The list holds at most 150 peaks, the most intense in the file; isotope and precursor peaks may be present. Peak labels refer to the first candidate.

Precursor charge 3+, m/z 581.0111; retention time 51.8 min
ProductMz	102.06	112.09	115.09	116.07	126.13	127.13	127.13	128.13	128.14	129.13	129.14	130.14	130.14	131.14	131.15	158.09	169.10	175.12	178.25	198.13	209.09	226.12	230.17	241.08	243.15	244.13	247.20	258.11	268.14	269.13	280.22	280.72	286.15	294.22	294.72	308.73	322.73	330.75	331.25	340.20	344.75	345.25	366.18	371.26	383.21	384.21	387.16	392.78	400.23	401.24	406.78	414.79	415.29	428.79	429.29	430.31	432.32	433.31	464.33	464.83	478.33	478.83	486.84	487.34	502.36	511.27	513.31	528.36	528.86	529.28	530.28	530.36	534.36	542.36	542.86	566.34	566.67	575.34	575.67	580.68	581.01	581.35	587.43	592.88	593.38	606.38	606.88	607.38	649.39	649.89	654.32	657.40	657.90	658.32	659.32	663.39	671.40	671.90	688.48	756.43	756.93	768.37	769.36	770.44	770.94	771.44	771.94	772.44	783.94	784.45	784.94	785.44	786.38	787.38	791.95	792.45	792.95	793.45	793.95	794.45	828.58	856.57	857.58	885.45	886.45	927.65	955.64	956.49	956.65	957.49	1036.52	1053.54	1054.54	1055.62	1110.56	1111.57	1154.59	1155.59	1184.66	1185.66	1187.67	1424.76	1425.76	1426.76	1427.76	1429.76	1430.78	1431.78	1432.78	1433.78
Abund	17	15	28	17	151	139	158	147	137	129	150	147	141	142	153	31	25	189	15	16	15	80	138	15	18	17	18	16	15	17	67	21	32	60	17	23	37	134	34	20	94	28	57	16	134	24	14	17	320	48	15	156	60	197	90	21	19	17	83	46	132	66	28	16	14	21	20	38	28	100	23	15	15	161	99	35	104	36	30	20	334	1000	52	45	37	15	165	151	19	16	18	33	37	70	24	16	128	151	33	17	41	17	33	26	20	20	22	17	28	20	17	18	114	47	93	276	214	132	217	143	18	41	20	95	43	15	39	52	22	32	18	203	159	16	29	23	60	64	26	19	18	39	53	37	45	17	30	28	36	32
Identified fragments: 102.06: Imm-E | 112.09: Imm-R-17 | 126.13: reporter ion | 127.13: reporter ion | 127.13: reporter ion | 128.13: reporter ion | 128.14: reporter ion | 129.13: reporter ion | 129.14: reporter ion | 130.14: reporter ion | 130.14: reporter ion | 131.14: reporter ion | 131.15: reporter ion | 158.09: y(1)-17 | 169.10: int PA | 175.12: y(1) | 198.13: int PQ-28 | 226.12: int PQ | 230.17: intact tag | 258.11: int QE | 286.15: y(2)-17 | 294.22: b(1)(2+) | 294.72: b(1)(2+) iso1 | 344.75: b(2)(2+) | 345.25: b(2)(2+) iso1 | 383.21: y(3)-17 | 384.21: y(3)-17 iso1 | 387.16: int QEE | 400.23: y(3) | 401.24: y(3) iso1 | 428.79: b(4)(2+) | 429.29: b(4)(2+) iso1 | 478.33: b(5)(2+) | 478.83: b(5)(2+) iso1 | 511.27: y(4)-18 | 529.28: y(4) | 530.28: y(4) iso1 | 542.36: b(6)(2+) | 542.86: b(6)(2+) iso1 | 575.34: precursor-17(3+) | 575.67: precursor-17(3+) iso1 | 581.01: precursor(3+) | 587.43: b(1) | 606.88: b(7)(2+) | 607.38: b(7)(2+) iso1 | 654.32: int PAVQEE | 658.32: y(5) | 659.32: y(5) iso1 | 671.40: b(8)(2+) | 671.90: b(8)(2+) iso1 | 688.48: b(2) | 768.37: y(6)-18 | 769.36: y(6)-17 | 786.38: y(6) | 787.38: y(6) iso1 | 828.58: a(4) | 856.57: b(4) | 857.58: b(4) iso1 | 885.45: y(7) | 886.45: y(7) iso1 | 927.65: a(5) | 955.64: b(5) | 956.49: y(8) | 956.65: b(5) iso1 | 957.49: y(8) iso1 | 1036.52: y(9)-17 | 1053.54: y(9) | 1054.54: y(9) iso1 | 1154.59: y(10) | 1155.59: y(10) iso1
Call: [TMT6plex]-K[TMT6plex]TPAVQEEPQR
Chance of being right: 0.99
Calculated mass: 1739.9936 Da
Precursor mass error: +10.3 ppm
Observed mass: 1740.011 Da

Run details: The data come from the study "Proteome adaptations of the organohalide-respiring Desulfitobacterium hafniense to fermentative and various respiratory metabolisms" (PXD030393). The sample originates from Desulfitobacterium hafniense DCB-2. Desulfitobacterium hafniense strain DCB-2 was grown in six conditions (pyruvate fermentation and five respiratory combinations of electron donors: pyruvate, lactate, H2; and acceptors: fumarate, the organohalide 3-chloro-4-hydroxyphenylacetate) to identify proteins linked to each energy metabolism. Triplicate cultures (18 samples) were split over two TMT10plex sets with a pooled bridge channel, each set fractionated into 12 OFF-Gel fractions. Experimental condition: strain: DCB-2; material: cells; extract: OFF-Gel peptide fraction; fraction: 07. Protease used: trypsin. Acquisition details: instrument Orbitrap Fusion Lumos, fragmentation HCD.